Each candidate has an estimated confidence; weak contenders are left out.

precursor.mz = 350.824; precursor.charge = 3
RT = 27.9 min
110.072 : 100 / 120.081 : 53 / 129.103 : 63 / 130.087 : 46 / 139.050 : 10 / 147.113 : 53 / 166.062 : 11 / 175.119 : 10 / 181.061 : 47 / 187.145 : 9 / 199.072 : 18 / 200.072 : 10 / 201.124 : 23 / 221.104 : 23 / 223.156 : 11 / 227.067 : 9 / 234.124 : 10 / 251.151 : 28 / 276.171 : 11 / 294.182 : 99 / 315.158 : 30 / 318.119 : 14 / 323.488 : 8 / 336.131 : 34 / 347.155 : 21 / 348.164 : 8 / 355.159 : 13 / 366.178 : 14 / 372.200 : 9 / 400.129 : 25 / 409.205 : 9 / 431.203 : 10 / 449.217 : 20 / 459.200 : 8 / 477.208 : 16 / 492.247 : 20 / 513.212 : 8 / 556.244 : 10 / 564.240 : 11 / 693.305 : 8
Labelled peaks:
147.113 y1
294.182 y2
409.205 y3
556.244 y4
693.305 y5
347.155 y5(2+)
129.103 y1-H2O
130.087 y1-NH3
276.171 y2-H2O
492.247 y4-CH4SO
315.158 y5-CH4SO(2+)
227.067 b2-H2O
477.208 b4-H2O
223.156 internal LH-CO
251.151 internal LH
366.178 internal DLH
400.129 internal HM[Oxidation]D
513.212 internal DLHM[Oxidation]
110.072 Imm-H
120.081 Imm-F
Suggested sequence: EDLHM[Oxidation]DFK, 99%
Theoretical neutral mass: 1049.4488 Da
Organism: Homo sapiens

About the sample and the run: Species: Homo sapiens. The peptides result from digestion with trypsin. Ions fragmented via HCD.